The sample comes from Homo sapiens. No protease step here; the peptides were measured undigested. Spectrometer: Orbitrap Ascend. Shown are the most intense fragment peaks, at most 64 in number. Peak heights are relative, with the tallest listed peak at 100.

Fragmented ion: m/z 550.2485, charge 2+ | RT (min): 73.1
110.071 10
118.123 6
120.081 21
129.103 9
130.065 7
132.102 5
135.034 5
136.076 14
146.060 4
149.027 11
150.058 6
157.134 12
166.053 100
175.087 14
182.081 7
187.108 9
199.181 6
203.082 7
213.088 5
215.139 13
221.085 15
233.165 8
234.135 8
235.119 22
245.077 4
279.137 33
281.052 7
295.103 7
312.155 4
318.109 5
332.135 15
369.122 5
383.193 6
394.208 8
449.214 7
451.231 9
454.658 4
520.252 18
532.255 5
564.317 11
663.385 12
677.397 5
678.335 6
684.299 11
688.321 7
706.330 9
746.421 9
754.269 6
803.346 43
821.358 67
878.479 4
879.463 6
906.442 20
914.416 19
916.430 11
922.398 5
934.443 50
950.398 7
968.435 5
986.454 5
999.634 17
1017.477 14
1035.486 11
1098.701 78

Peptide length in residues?
Residue count: 9.

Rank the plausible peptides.
HPDVAWDLM(ox)
Assignment confidence: 0.99
Alternatives: none

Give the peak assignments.
166.053: y1 | 821.358: b7 | 934.443: b8 | 803.346: b7-H2O | 279.137: y2 | 235.119: b2 | 906.442: a8 | 520.252: b5 | 332.135: b3-H2O | 215.139: y2-CH4SO | 916.430: b8-H2O | 684.299: int. PDVAWD | 110.071: Imm-H | 706.330: b6 | 449.214: b4 | 688.321: b6-H2O | 383.193: int. PDVA | 678.335: a6 | 213.088: int. PD | 312.155: int. PDV

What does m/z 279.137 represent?
m/z 279.137 is identified as y2, representing the last 2 residues (LM), charge 1+.

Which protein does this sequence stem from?
Rho guanine nucleotide exchange factor 40 (ARHGEF40, Q8TER5), residues 523 to 531.